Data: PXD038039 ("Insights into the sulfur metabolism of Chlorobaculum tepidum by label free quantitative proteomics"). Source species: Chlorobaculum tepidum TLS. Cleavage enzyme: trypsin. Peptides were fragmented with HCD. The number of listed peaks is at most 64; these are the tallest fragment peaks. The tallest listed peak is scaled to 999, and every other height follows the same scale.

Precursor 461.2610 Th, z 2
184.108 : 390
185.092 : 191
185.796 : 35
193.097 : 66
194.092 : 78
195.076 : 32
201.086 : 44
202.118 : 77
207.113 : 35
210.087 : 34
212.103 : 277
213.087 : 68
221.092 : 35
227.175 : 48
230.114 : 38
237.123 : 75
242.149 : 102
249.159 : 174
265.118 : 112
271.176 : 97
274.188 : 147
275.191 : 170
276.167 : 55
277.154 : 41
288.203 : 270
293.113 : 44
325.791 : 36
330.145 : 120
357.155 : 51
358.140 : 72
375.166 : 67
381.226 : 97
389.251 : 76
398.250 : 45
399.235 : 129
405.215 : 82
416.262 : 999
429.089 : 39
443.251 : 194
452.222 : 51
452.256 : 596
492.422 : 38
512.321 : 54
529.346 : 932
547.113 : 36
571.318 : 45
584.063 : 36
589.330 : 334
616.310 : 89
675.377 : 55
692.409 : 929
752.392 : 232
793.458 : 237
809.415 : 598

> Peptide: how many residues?
7 amino acid residues.

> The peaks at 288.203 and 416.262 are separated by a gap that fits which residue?
Gap: 128.059 | Match: glutamine (Q) | Residue mass: 128.059

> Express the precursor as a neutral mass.
With 1.00728 as the proton mass, (m/z − 1.00728) × 2 = 920.507 Da.

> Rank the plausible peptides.
  QTYIQLR | 99%

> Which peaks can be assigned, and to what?
416.262 = y3; 529.346 = y4; 692.409 = y5; 452.256 = precursor-H2O++; 212.103 = b2-H2O; 288.203 = y2; 793.458 = y6; 249.159 = int. YI-CO; 399.235 = y3-NH3; 265.118 = int. TY; 242.149 = int. IQ; 271.176 = y2-NH3; 616.310 = b5-H2O; 405.215 = int. YIQ; 202.118 = a2; 237.123 = int. TY-CO; 213.087 = b2-NH3; 375.166 = b3-H2O; 675.377 = y5-NH3; 512.321 = y4-NH3; 398.250 = y3-H2O; 277.154 = int. YI; 230.114 = b2
Further peaks fit a co-eluting peptide: LGYEALTR [z=2] - 276.167 = y2; 389.251 = y3; 589.330 = y5; 752.392 = y6; 809.415 = y7